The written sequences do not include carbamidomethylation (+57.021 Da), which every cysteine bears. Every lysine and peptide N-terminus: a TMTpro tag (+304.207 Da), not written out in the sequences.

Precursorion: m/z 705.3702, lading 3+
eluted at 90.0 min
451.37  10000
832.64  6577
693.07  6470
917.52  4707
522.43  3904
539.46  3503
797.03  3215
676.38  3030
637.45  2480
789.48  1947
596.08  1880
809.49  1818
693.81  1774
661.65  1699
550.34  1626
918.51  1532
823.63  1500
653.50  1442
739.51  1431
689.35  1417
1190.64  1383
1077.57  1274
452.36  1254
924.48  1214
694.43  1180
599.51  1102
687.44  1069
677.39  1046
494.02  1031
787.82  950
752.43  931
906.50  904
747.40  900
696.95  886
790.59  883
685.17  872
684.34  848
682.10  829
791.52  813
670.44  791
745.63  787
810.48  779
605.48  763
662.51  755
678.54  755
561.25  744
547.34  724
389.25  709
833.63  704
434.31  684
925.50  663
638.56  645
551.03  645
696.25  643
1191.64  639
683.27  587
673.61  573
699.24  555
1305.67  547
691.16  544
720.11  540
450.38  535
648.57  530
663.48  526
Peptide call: ELELQCLDGDDAK (99%)
Precursor mass error: +1.4 ppm | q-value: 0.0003 | Measured neutral mass: 2113.089 Da
Explained peaks:
451.37  10000 "y1"
832.64  6577 "b12²⁺"
693.07  6470 "?"
917.52  4707 "b5"
522.43  3904 "y2"
539.46  3503 "b6²⁺"
797.03  3215 "b11²⁺"
676.38  3030 "b3"
637.45  2480 "y3"
789.48  1947 "b4"
596.08  1880 "b7²⁺"
809.49  1818 "y5"
693.81  1774 "?"
661.65  1699 "?"
550.34  1626 "?"
918.51  1532 "b5 13C"
823.63  1500 "b12-H2O²⁺"
653.50  1442 "b8²⁺"
739.51  1431 "b10²⁺"
689.35  1417 "?"
1190.64  1383 "b7"
1077.57  1274 "b6"
452.36  1254 "y1 13C"
924.48  1214 "y6"
694.43  1180 "?"
599.51  1102 "y8²⁺"
687.44  1069 "?"
677.39  1046 "b3 13C"
494.02  1031 "?"
787.82  950 "?"
752.43  931 "y4"
906.50  904 "y6-H2O"
747.40  900 "?"
696.95  886 "?"
790.59  883 "b4 13C"
685.17  872 "?"
684.34  848 "?"
682.10  829 "b9²⁺"
791.52  813 "?"
670.44  791 "?"
745.63  787 "?"
810.48  779 "y5 13C"
605.48  763 "?"
662.51  755 "?"
678.54  755 "?"
561.25  744 "?"
547.34  724 "b2"
389.25  709 "?"
833.63  704 "?"
434.31  684 "b1"
925.50  663 "y6 13C"
638.56  645 "y3 13C"
551.03  645 "?"
696.25  643 "?"
1191.64  639 "b7 13C"
683.27  587 "?"
673.61  573 "?"
699.24  555 "?"
1305.67  547 "b8"
691.16  544 "?"
720.11  540 "y10²⁺"
450.38  535 "?"
648.57  530 "?"
663.48  526 "?"

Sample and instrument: Source organism: Rattus norvegicus. The protease here was trypsin. How were the spectra acquired? On Orbitrap Fusion Lumos, using CID. Expect fragment mass errors of up to 0.5 m/z.